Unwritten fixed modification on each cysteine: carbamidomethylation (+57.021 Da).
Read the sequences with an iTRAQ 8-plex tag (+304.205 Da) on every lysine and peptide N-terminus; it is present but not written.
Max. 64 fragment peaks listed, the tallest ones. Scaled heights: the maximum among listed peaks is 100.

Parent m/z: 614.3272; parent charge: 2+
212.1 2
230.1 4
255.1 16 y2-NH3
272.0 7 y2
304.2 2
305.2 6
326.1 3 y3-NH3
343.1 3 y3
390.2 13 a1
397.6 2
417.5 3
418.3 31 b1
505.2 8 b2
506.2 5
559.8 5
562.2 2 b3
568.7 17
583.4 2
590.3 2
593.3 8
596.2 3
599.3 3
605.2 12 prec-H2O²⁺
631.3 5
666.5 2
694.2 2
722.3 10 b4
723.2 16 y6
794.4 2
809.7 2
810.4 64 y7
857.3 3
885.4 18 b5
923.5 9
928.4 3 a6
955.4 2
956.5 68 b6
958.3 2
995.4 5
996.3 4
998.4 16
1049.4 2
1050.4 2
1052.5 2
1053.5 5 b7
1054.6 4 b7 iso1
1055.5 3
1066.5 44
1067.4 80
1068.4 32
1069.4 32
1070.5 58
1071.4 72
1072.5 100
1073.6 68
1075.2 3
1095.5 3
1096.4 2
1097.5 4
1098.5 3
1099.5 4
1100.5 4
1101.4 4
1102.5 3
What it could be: {"LSGCYAPR": "99%"}
Mods: only the fixed ones | Chemical formula: C46[13C]7H86N15[15N]O15S | Calculated mass: 1226.6384 Da | Precursor mass error: +1.1 ppm | Bonds covered: 7 of 7 | Source protein: Small ribosomal subunit protein eS4B (RPS4B, P0CX36) | Residues: 23-30 | Species: Saccharomyces cerevisiae | Observed mass: 1226.640 Da | Order not fixed by the main ion series: none

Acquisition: Source species: Saccharomyces cerevisiae. Yeast digests labelled with TMTpro following the SL-TMT protocol; analysed on Orbitrap Fusion/Fusion Lumos by real-time search SPS-MS3 or high-resolution MS2. Digest: trypsin. Fragmentation = CID. Fragment masses are of low resolution, good to about 0.5 m/z.